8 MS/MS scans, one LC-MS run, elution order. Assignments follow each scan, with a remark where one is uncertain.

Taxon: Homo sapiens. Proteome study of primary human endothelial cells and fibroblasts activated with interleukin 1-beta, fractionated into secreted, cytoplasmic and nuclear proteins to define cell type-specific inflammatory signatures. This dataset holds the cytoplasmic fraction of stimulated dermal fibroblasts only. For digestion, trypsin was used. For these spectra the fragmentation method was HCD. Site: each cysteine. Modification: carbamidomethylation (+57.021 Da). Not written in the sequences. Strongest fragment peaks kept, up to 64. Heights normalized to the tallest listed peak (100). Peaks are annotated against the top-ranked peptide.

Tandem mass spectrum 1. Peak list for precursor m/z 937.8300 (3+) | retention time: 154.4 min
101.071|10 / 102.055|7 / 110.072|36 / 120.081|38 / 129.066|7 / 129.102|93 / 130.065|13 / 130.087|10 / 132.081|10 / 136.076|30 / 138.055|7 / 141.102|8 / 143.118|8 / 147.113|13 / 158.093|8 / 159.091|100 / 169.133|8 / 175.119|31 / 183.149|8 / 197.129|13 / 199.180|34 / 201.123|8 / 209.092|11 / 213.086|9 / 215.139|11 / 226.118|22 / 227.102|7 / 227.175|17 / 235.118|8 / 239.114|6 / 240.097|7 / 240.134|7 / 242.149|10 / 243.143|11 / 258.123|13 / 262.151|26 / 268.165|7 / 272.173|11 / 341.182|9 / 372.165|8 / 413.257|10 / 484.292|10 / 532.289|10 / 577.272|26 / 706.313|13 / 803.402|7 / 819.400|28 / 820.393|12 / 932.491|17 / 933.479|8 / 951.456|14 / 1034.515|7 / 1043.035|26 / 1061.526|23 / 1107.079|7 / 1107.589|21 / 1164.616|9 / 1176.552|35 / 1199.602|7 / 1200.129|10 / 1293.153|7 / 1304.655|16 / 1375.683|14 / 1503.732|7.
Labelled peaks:
101.07 → immonium Q
102.06 → immonium E
158.09 → y1-NH3
159.09 → immonium W
175.12 → y1
199.18 → a2
213.09 → internal PD
227.18 → b2
242.15 → internal LQ
258.12 → internal WA
262.15 → y2
341.18 → internal N[Deamidated]KP
413.26 → b3
484.29 → b4
577.27 → y4
706.31 → y5
819.40 → y6
932.49 → y7
1034.52 → y17-NH3²⁺
1043.04 → y17²⁺
1061.53 → y8
1107.08 → y18²⁺
1176.55 → y9
1293.15 → y21²⁺
1304.66 → y10
1375.68 → y11
1503.73 → y12
Suggested sequence: LLWAN[Deamidated]KPDKLQQAKDEILEWESR (confidence 0.90) or LLWANKPDKLQQAKDEILEWESR as its M+1 isotope (confidence 0.05)
Calculated monoisotopic mass: 2810.4603 Da
Bond coverage: 16 of 22
Neutral mass: 2810.468 Da

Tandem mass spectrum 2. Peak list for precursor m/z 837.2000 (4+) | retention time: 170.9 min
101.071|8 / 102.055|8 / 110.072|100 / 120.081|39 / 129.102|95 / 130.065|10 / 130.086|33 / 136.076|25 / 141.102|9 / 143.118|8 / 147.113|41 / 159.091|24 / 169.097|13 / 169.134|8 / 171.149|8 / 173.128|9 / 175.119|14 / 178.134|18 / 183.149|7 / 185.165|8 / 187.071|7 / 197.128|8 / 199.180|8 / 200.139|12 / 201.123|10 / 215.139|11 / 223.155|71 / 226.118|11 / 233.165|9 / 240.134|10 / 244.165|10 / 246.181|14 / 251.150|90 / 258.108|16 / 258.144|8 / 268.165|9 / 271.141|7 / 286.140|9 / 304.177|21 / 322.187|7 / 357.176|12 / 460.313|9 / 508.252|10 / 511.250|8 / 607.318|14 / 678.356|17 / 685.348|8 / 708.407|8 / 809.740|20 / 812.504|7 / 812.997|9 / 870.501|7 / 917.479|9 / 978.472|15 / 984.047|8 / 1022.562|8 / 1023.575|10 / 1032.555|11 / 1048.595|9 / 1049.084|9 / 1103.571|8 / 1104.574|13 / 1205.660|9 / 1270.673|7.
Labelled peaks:
101.07 → immonium Q
102.06 → immonium E
110.07 → immonium H
129.10 → y1-H2O
130.09 → y1-NH3
147.11 → y1
159.09 → immonium W
187.07 → internal GE
197.13 → internal LT-H2O
200.14 → internal AK
215.14 → internal LT
223.16 → a2
240.13 → internal KE-H2O
246.18 → y2
251.15 → b2
258.11 → internal QE
258.14 → internal KE
286.14 → internal GEV
304.18 → b3-H2O
322.19 → b3
357.18 → internal AGEV
460.31 → y4
508.25 → b5
607.32 → b6
678.36 → b7
813.00 → y14²⁺
870.50 → y15²⁺
917.48 → b9-H2O
1032.56 → y27³⁺
1049.08 → y18²⁺
1103.57 → b10-H2O
1104.57 → y19-NH3²⁺
1270.67 → y21²⁺
Suggested sequence: HLAGEVAKEWQELDDAEKVQ[Deamidated]REPLLTLVK (confidence 0.50) or HLAGEVAKEWQELDDAEKVQREPLLTLVK as its M+1 isotope (confidence 0.30) or HLAGEVAKEWQ[Deamidated]ELDDAEKVQREPLLTLVK (confidence 0.10)
Neutral mass: 3344.771 Da

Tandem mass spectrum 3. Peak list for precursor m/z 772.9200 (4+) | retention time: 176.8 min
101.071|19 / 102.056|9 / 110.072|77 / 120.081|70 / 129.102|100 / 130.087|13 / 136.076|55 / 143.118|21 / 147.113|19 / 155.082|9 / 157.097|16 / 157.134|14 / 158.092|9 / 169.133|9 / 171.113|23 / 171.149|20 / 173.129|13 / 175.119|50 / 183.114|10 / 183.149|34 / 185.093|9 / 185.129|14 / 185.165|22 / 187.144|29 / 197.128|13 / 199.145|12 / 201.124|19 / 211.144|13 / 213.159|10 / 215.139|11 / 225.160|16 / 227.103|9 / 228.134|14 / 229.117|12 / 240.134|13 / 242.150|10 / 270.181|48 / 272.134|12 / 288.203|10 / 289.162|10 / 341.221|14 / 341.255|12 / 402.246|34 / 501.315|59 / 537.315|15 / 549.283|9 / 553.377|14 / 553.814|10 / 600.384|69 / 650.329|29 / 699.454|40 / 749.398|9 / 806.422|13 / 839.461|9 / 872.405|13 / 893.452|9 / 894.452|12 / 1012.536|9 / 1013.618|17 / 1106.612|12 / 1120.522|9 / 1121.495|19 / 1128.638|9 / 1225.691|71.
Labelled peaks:
101.07 → immonium Q
110.07 → immonium H
129.10 → a2
143.12 → internal GL-CO
157.10 → b2
157.13 → internal AL-CO
158.09 → y1-NH3
171.11 → internal GL
171.15 → internal VV-CO
175.12 → y1
185.13 → internal AL
185.17 → internal LV-CO
199.15 → internal VV
201.12 → internal DL-CO
213.16 → internal LV
228.13 → internal LN
229.12 → internal DL
242.15 → internal AVA
270.18 → b3
272.13 → y2-NH3
289.16 → y2
341.22 → internal GLVA
402.25 → y3
501.32 → y4
600.38 → y5
699.45 → y6
839.46 → y16²⁺
1012.54 → b10
1013.62 → y10
1128.64 → y11
1225.69 → y12
Suggested sequence: VGLVASQKNDLDAVALMHPDGSAVVVVLNR as its M+1 isotope (confidence 0.85) or something else (confidence 0.15)
Calculated monoisotopic mass: 3086.6547 Da
Bond coverage: 13 of 29
Neutral mass: 3087.651 Da (M+1 peak)

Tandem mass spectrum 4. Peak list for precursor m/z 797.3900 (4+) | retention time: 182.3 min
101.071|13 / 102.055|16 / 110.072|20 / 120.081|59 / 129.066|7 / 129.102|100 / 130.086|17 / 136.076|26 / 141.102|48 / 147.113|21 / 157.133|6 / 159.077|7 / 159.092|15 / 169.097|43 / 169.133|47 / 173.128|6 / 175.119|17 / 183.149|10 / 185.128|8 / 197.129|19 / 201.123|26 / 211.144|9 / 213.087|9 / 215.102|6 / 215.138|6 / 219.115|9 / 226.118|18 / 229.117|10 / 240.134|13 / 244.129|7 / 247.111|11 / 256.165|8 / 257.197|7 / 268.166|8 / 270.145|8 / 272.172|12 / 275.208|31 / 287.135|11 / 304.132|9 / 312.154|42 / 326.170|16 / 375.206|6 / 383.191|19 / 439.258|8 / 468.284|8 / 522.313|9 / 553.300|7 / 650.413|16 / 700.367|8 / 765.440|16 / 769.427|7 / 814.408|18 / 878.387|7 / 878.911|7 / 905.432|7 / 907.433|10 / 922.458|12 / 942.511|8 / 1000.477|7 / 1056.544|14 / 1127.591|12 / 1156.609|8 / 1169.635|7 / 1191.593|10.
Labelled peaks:
101.07 → immonium Q
102.06 → immonium E
120.08 → immonium F
129.10 → y1-H2O
130.09 → y1-NH3
136.08 → immonium Y
141.10 → a2
147.11 → y1
159.09 → immonium W
169.10 → b2
257.20 → y2-H2O
268.17 → b3
275.21 → y2
287.14 → internal TGQ
312.15 → internal PVD
383.19 → b4
553.30 → y4
700.37 → y5
814.41 → y6
878.91 → y14²⁺
907.43 → y15²⁺
942.51 → y7
1000.48 → y16²⁺
1056.54 → y8
1169.64 → y9
Suggested sequence: APVDITGQFEKWGEEEAELNKNFYDKK as its M+1 isotope (confidence 0.80) or APVDITGQ[Deamidated]FEKWGEEEAELNKNFYDKK (confidence 0.10)
Neutral mass: 3185.531 Da (M+1 peak)

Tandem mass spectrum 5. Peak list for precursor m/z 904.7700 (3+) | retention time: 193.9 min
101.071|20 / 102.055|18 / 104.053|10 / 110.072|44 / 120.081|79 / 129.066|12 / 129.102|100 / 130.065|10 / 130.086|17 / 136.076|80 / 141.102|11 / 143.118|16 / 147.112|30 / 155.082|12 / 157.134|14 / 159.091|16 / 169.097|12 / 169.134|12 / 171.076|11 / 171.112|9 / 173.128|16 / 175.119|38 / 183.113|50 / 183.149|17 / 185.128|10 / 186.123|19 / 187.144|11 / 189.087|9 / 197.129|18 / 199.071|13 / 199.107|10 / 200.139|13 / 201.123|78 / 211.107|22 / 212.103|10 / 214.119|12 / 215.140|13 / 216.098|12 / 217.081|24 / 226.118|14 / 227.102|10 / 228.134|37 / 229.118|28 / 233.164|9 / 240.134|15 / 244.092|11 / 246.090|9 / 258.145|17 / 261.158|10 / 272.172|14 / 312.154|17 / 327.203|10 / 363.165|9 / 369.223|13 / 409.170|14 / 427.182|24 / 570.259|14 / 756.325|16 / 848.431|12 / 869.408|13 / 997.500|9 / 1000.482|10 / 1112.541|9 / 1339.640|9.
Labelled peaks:
102.06 → a1
104.05 → immonium M
129.10 → y1-H2O
130.09 → y1-NH3
136.08 → immonium Y
147.11 → y1
201.12 → a2
211.11 → b2-H2O
228.13 → internal GGI
229.12 → b2
244.09 → internal EGG
258.15 → y2-H2O
312.15 → b3-H2O
327.20 → internal LNV
427.18 → b4-H2O
570.26 → y4
756.33 → y6
869.41 → y7
997.50 → y8
1112.54 → y9
1339.64 → y12
Suggested sequence: EVTDMNLNVINEGGIDKLGEYMEK as its M+1 isotope (confidence 0.90)
Calculated monoisotopic mass: 2710.2830 Da
Bond coverage: 8 of 23
Neutral mass: 2711.288 Da (M+1 peak)

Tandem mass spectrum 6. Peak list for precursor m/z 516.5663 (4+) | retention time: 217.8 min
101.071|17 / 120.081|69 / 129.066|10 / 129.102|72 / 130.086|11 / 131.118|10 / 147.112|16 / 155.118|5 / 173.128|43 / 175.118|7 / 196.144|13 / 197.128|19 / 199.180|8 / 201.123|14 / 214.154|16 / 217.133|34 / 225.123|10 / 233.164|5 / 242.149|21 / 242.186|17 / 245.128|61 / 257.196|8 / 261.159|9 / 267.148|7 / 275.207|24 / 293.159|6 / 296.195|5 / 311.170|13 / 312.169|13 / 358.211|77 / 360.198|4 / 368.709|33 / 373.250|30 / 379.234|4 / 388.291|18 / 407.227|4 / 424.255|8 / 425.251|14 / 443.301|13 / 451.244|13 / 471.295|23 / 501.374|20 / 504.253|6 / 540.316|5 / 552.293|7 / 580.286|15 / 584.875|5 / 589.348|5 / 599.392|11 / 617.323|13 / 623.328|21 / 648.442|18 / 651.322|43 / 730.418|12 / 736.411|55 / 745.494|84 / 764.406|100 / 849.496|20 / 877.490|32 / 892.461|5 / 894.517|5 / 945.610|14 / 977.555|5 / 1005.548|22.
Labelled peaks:
101.07 → immonium Q
120.08 → immonium F
129.10 → y1-H2O
130.09 → y1-NH3
147.11 → y1
173.13 → internal IS-CO
201.12 → internal IS
214.15 → internal LQ-CO
217.13 → internal PF-CO
233.16 → internal FL-CO
242.15 → internal LQ
242.19 → internal LK
245.13 → internal PF
257.20 → y2-H2O
261.16 → internal FL
267.15 → a2
275.21 → y2
358.21 → internal IPF
373.25 → y6²⁺
388.29 → y3
451.24 → b3
471.30 → internal IPFL
501.37 → y4
504.25 → internal FREA
552.29 → a4
580.29 → b4
584.88 → y10-H2O²⁺
599.39 → internal PFLLK
623.33 → a5
648.44 → y5
651.32 → b5
736.41 → a6
745.49 → y6
764.41 → b6
849.50 → a7
877.49 → b7
945.61 → y8
977.56 → a8
1005.55 → b8
Suggested sequence: FFREALLQISIPFLLKK (confidence 0.99)
Calculated monoisotopic mass: 2062.2343 Da
Bond coverage: 13 of 16
Neutral mass: 2062.236 Da

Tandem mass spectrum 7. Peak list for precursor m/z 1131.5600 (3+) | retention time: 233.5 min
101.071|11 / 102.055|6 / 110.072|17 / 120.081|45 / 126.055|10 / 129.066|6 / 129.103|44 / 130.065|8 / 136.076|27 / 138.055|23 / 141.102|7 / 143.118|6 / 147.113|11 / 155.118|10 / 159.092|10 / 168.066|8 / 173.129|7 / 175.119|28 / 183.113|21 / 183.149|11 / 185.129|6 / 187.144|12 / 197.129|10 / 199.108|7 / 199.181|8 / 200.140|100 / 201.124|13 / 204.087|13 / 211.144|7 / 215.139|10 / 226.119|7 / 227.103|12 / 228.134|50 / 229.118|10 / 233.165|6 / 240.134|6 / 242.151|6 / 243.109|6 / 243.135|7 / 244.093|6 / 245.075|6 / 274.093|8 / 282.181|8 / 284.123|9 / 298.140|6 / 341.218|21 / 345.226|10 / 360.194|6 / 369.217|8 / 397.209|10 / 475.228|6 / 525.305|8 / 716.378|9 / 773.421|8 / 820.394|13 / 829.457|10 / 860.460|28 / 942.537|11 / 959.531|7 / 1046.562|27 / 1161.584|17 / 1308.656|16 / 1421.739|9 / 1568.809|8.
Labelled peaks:
101.07 → immonium Q
102.06 → immonium E
120.08 → immonium F
159.09 → immonium W
175.12 → y1
199.11 → internal PE-CO
200.14 → a2
201.12 → internal ID-CO
227.10 → internal PE
228.13 → b2
229.12 → internal ID
243.11 → internal NQ
245.08 → internal DE
284.12 → internal PEG
341.22 → b3
345.23 → y3
397.21 → internal PEGL
525.31 → internal PEGLK
773.42 → y7
860.46 → y8
959.53 → y9
1046.56 → y10
1161.58 → y11
1308.66 → y12
1421.74 → y13
1568.81 → y14
Suggested sequence: NLIDEDGNNQWPEGLKFLFDSVSSQNVGLR as its M+1 isotope (confidence 0.85) or something else (confidence 0.15)
Calculated monoisotopic mass: 3390.6480 Da
Bond coverage: 12 of 29
Neutral mass: 3391.658 Da (M+1 peak)

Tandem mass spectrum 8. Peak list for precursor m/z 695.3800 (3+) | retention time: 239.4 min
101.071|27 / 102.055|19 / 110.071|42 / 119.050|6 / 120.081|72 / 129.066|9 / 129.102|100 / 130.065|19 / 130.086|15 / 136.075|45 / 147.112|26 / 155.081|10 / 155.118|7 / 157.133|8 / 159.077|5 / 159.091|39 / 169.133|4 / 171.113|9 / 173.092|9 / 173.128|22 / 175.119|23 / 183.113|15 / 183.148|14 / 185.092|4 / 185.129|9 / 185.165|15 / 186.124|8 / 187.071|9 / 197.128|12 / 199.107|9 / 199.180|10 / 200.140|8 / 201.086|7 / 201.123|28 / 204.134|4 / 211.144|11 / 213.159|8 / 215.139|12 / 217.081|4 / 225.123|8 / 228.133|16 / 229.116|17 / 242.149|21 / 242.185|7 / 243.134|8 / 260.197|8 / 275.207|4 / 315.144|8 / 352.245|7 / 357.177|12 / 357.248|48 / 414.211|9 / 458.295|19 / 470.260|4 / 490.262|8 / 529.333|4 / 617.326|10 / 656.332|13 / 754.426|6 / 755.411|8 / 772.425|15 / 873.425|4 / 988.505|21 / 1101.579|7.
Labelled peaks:
101.07 → immonium Q
102.06 → immonium E
129.10 → y1-H2O
130.09 → y1-NH3
147.11 → y1
159.09 → immonium W
201.12 → a2
229.12 → b2
242.19 → y2-H2O
260.20 → y2
315.14 → internal GWA
357.18 → internal DLQ
357.25 → y3
414.21 → internal QWV
458.30 → y4
470.26 → b4
529.33 → y5
656.33 → b5
754.43 → y7-H2O
755.41 → b6
772.43 → y7
988.51 → y9
1101.58 → y10
Suggested sequence: LDLQWVQVLSEGWATPLK as its M+1 isotope (confidence 0.90)
Calculated monoisotopic mass: 2082.1150 Da
Bond coverage: 12 of 17
Neutral mass: 2083.118 Da (M+1 peak)